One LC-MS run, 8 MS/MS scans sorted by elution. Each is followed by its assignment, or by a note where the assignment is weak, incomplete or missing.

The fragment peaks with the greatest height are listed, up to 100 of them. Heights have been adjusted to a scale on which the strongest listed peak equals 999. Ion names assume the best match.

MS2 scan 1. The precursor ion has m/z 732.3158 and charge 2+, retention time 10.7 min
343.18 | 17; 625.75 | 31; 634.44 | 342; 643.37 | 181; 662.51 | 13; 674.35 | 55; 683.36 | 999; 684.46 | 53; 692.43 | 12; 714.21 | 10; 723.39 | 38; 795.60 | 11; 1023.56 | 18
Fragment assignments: y3 at 343.18, b8-H3PO4 at 1023.56, parent-H3PO4(2+) at 683.36, parent-H2O(2+) at 723.39
Ranked matches:
1) [TMT6plex]-GAS[Phospho]SREGS[Phospho]PAR (confidence 25%)
2) [TMT6plex]-GASS[Phospho]REGS[Phospho]PAR (confidence 25%)
3) [TMT6plex]-GAS[Phospho]S[Phospho]REGSPAR (confidence 5%)
Same sequence; the site is what is uncertain.

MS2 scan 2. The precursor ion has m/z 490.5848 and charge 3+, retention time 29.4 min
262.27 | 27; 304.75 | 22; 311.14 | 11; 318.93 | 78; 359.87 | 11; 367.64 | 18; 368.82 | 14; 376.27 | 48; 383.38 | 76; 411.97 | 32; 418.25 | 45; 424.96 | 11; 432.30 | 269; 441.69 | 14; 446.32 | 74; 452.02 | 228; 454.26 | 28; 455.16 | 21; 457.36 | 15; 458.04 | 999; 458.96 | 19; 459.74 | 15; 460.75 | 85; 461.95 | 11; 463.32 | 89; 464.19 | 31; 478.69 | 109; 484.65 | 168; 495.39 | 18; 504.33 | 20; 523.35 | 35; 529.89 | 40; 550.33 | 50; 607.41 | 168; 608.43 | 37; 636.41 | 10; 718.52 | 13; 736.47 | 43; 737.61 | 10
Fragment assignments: y1 at 376.27, y2 at 463.32, y3 at 550.33, y4 at 607.41, y5 at 736.47, b2 at 454.26, b5(2+) at 432.30, b6(2+) at 460.75, b7(2+) at 504.33, y2-NH3 at 446.32, b3-H3PO4 at 523.35, b3-H3PO4(2+) at 262.27, b4-H3PO4 at 636.41, b4-H3PO4(2+) at 318.93, b5-H3PO4(2+) at 383.38, b6-H3PO4(2+) at 411.97, parent-H3PO4(3+) at 458.04, parent-H2O(3+) at 484.65, y2 isotope at 464.19, y4 isotope at 608.43, y5 isotope at 737.61
Ranked matches:
1) [TMT6plex]-SHS[Phospho]LEGSSK[TMT6plex] (confidence 70%)
2) [TMT6plex]-S[Phospho]HSLEGSSK[TMT6plex] (confidence 25%)
Same sequence; the site is what is uncertain.

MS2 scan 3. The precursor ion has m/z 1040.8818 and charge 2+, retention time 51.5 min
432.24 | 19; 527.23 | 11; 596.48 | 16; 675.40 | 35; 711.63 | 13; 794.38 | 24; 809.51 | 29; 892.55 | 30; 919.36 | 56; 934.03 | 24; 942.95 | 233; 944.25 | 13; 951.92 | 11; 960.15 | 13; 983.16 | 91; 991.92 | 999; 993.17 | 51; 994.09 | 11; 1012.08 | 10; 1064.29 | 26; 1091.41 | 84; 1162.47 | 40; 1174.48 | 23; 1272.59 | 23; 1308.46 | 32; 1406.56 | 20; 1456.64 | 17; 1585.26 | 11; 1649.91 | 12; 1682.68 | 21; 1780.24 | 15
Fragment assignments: y3 at 432.24, y5 at 675.40, y7 at 919.36, y9 at 1091.41, y10 at 1272.59, b5 at 809.51, b8 at 1162.47, b10 at 1406.56, y10-H3PO4 at 1174.48, y12-H3PO4 at 1456.64, y14-H3PO4 at 1682.68, b4-H3PO4 at 596.48, b6-H3PO4 at 892.55, b8-H3PO4 at 1064.29, b10-H3PO4 at 1308.46, parent-H3PO4(2+) at 991.92
Ranked matches:
1) [TMT6plex]-APES[Phospho]DT[Phospho]GDEDQDQER (confidence 99%)

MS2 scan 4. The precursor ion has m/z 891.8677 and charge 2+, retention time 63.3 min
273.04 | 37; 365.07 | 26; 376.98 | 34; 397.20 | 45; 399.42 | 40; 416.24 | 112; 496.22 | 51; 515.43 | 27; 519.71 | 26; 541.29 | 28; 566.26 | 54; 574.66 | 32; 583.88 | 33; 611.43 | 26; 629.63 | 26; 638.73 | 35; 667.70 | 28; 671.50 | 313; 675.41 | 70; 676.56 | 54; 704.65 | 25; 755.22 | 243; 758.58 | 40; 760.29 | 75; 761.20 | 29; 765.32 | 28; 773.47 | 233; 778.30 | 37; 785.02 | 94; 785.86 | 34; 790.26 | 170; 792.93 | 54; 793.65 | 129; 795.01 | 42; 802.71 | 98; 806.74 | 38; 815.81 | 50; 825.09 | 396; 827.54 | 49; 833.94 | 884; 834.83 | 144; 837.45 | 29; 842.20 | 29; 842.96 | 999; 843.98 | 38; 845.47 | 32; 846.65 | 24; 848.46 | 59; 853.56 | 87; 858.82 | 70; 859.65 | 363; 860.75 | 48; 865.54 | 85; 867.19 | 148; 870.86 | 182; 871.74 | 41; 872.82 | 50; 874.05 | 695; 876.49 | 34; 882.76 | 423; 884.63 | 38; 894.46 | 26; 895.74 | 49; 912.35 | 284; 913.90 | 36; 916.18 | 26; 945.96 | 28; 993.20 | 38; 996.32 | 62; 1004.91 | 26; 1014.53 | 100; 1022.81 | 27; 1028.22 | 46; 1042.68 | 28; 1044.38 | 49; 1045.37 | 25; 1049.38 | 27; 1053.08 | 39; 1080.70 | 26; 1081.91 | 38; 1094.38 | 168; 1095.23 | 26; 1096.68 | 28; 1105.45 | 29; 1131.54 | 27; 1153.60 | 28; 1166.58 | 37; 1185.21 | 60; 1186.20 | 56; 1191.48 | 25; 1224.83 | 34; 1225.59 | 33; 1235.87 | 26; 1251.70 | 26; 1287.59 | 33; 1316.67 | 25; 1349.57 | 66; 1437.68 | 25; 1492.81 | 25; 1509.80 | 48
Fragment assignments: y4 at 416.24, y7 at 671.50, y10 at 912.35, y12 at 1166.58, b1 at 397.20, y10-H2O at 894.46, b5-H3PO4 at 773.47, b8-H3PO4 at 1014.53, b8-H2O at 1094.38, b9-H2O at 1191.48, b11-H2O at 1349.57, parent-H3PO4(2+) at 842.96, parent-H2O(2+) at 882.76, b8-H2O isotope at 1095.23
Ranked matches:
1) [TMT6plex]-S[Phospho]GYSS[Phospho]PGSPGTPGSR (confidence 75%)
2) [TMT6plex]-SGY[Phospho]SS[Phospho]PGSPGTPGSR (confidence 10%)
3) [TMT6plex]-S[Phospho]GYS[Phospho]SPGSPGTPGSR (confidence 10%)
Same sequence; the site is what is uncertain.

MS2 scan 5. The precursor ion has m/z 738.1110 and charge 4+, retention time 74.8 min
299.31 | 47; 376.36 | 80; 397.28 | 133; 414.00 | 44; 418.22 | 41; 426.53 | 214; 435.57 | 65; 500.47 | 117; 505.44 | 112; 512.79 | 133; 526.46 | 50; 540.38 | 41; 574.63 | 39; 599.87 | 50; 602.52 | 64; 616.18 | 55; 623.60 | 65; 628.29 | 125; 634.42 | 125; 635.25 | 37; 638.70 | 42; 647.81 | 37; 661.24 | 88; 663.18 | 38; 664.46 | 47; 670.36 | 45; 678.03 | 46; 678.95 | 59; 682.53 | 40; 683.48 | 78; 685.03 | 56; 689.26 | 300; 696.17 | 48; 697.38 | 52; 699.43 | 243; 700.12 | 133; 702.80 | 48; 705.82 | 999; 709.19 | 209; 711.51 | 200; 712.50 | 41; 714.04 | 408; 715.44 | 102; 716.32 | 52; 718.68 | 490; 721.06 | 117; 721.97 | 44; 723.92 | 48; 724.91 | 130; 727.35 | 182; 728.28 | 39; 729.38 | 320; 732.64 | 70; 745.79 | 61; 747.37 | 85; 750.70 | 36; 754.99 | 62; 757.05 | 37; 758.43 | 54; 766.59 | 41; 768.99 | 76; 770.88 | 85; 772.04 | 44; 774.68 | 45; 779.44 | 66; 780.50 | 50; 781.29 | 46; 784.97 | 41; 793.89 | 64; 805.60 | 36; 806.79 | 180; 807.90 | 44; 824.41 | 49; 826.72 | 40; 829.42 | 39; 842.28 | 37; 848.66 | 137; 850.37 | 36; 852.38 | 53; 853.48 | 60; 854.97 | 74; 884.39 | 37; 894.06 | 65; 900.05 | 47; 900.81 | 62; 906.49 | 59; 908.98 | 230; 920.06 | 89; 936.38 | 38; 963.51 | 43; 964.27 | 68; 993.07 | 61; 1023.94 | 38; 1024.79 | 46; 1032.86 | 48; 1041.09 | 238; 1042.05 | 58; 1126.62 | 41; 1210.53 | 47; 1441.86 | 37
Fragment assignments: y4 at 500.47, y6 at 628.29, y10(2+) at 512.79, y13(2+) at 678.03, y15(2+) at 770.88, y16(2+) at 806.79, b16(2+) at 963.51, y7-H2O at 747.37, b9(2+) or y12(2+) at 634.42, b12-H3PO4(2+) or b11(2+) at 705.82, parent-H3PO4(4+) at 714.04
Ranked matches:
1) [TMT6plex]-SRSQT[Phospho]PLSTAAVSSQDTASHGAPLDR (confidence 65%)
2) [TMT6plex]-SRS[Phospho]QTPLSTAAVSSQDTASHGAPLDR (confidence 10%)
3) [TMT6plex]-S[Phospho]RSQTPLSTAAVSSQDTASHGAPLDR (confidence 10%)
4) [TMT6plex]-SRSQTPLS[Phospho]TAAVSSQDTASHGAPLDR (confidence 5%)
Same sequence; the site is what is uncertain.

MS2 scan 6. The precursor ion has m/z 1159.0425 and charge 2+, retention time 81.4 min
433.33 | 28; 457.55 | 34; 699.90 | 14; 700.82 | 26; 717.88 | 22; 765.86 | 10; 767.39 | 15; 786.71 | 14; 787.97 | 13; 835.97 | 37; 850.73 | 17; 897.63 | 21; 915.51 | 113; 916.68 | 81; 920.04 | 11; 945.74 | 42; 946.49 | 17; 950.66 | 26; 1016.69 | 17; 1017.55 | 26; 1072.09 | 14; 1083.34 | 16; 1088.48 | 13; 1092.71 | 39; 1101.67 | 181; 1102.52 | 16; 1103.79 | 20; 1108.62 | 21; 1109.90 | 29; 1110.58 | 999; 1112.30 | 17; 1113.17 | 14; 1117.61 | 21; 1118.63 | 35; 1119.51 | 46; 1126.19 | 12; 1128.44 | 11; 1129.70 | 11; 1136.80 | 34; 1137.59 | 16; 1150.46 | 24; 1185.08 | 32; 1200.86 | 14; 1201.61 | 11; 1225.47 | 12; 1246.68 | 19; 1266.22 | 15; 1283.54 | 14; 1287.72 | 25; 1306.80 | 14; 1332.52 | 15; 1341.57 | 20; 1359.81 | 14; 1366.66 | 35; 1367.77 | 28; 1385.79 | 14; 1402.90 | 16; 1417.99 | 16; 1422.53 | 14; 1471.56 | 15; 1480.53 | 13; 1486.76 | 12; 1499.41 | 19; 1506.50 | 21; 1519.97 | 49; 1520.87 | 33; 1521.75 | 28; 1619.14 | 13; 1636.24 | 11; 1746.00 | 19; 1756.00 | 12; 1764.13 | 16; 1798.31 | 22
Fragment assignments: y2 at 433.33, y7 at 915.51, y9 at 1117.61, y12 at 1519.97, y7-H2O at 897.63, y11-H2O at 1341.57, b8-H3PO4 at 1102.52, y7 isotope at 916.68, y12 isotope at 1520.87
Ranked matches:
1) [TMT6plex]-SAS[Phospho]QDC[Carbamidomethyl]IETTPGAQEGK[TMT6plex] (confidence 55%)
2) [TMT6plex]-S[Phospho]ASQDC[Carbamidomethyl]IETTPGAQEGK[TMT6plex] (confidence 45%)
Same sequence; the site is what is uncertain.

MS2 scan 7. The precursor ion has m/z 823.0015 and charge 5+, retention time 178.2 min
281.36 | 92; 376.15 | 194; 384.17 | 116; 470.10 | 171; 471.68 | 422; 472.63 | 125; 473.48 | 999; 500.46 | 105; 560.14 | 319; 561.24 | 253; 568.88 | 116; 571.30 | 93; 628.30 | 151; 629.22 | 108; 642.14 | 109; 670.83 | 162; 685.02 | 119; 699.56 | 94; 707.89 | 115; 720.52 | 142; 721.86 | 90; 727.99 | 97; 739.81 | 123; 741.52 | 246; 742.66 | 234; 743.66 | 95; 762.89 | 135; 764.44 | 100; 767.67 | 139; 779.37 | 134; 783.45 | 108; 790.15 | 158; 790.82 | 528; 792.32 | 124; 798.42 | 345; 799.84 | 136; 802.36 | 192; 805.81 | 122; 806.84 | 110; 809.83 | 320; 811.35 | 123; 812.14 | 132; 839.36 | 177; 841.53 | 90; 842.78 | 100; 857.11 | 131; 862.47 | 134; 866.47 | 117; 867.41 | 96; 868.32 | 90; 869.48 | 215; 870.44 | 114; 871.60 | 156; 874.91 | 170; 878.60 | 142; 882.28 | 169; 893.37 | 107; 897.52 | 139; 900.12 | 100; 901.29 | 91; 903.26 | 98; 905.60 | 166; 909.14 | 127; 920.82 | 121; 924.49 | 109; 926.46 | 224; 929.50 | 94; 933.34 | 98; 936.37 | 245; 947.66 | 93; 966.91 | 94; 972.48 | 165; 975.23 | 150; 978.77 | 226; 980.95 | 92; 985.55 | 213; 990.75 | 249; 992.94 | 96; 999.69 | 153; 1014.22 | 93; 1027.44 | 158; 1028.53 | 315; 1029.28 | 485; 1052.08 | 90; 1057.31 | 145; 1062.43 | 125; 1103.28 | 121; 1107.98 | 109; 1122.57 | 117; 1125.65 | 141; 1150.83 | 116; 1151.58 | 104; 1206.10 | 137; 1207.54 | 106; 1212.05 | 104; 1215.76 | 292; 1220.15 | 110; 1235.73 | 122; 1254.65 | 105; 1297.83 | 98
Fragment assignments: y1 at 376.15, y2 at 473.48, y3 at 560.14, y7(2+) at 471.68, y25(3+) at 1029.28, b6 at 571.30, b7 at 628.30, b8 at 741.52, b9 at 798.42, b10 at 869.48, b11 at 926.46, b12 at 1027.44, b10 isotope at 870.44
Ranked matches:
1) [Acetyl]-AASEVAGLGAGTPS[Phospho]PSESSALC[Carbamidomethyl]ASK[TMT6plex]SDESLPDGLSPK[TMT6plex] (confidence 25%)
2) [Acetyl]-AASEVAGLGAGTPSPSESSALC[Carbamidomethyl]ASK[TMT6plex]S[Phospho]DESLPDGLSPK[TMT6plex] (confidence 15%)
3) [Acetyl]-AASEVAGLGAGTPSPSESSALC[Carbamidomethyl]ASK[TMT6plex]SDES[Phospho]LPDGLSPK[TMT6plex] (confidence 15%)
4) [Acetyl]-AASEVAGLGAGTPSPSESSALC[Carbamidomethyl]AS[Phospho]K[TMT6plex]SDESLPDGLSPK[TMT6plex] (confidence 15%)
Same sequence; the site is what is uncertain.

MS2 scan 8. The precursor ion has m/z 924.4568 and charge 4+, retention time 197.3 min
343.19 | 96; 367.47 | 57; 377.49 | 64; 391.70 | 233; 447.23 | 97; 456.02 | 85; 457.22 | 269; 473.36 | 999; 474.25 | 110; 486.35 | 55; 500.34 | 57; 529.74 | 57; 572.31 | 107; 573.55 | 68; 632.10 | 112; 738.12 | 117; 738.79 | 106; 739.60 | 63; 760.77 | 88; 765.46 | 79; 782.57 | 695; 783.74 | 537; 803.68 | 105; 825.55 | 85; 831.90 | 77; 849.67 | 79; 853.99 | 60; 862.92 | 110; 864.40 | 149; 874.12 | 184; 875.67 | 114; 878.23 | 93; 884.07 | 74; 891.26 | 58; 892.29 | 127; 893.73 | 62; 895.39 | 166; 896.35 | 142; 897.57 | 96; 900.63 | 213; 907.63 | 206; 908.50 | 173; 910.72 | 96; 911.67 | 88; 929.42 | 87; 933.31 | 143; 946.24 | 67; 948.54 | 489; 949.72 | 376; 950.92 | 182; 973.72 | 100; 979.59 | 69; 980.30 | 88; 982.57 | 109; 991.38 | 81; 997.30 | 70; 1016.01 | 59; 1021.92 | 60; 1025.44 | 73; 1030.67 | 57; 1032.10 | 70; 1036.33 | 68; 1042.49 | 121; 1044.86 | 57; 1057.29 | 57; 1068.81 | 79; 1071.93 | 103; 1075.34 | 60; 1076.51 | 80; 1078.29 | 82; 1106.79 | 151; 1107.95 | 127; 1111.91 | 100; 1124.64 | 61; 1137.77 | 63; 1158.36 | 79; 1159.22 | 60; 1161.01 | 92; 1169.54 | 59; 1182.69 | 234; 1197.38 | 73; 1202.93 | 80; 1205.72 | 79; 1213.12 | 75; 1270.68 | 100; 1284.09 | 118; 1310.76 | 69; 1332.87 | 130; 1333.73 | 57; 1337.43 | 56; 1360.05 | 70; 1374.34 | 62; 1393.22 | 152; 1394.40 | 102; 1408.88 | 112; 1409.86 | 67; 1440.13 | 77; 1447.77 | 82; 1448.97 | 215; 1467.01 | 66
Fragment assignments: y2 at 473.36, y3 at 572.31, y5 at 782.57, y6 at 910.72, y6(2+) at 456.02, y17(2+) at 1124.64, y22(2+) at 1374.34, b2 at 457.22, b7 at 948.54, b11 at 1332.87, b12 at 1447.77, b19(2+) at 1169.54, b23(2+) at 1393.22, b22-H3PO4(2+) at 1270.68, y2 isotope at 474.25, b7 isotope at 949.72, b11 isotope at 1333.73
Ranked matches:
1) [TMT6plex]-VQPPSPLPSSIDSNS[Phospho]S[Phospho]PEEATQFQPIVPK[TMT6plex] (confidence 35%)
2) [TMT6plex]-VQPPSPLPSSIDS[Phospho]NSS[Phospho]PEEATQFQPIVPK[TMT6plex] (confidence 35%)
3) [TMT6plex]-VQPPSPLPSSIDSNSS[Phospho]PEEAT[Phospho]QFQPIVPK[TMT6plex] (confidence 5%)
Same sequence; the site is what is uncertain.

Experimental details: Sample origin: Mus musculus. The study asks how striatal RasGRP1 contributes to L-DOPA-induced dyskinesia in a 6-hydroxydopamine lesioned mouse model of Parkinson disease. Striatum from wild type and RasGRP1 knockout mice treated with L-DOPA was analysed by TMT-labelled phosphoproteomics, with both genotypes multiplexed in each plex. Sample conditions: material: striatum; treatment: L-DOPA; extract: phosphopeptide enrichment (Fe-NTA). Proteins were cut into peptides with trypsin. Note that the data were acquired on Orbitrap Fusion with CID fragmentation. Expect fragment mass errors of up to 0.5 m/z.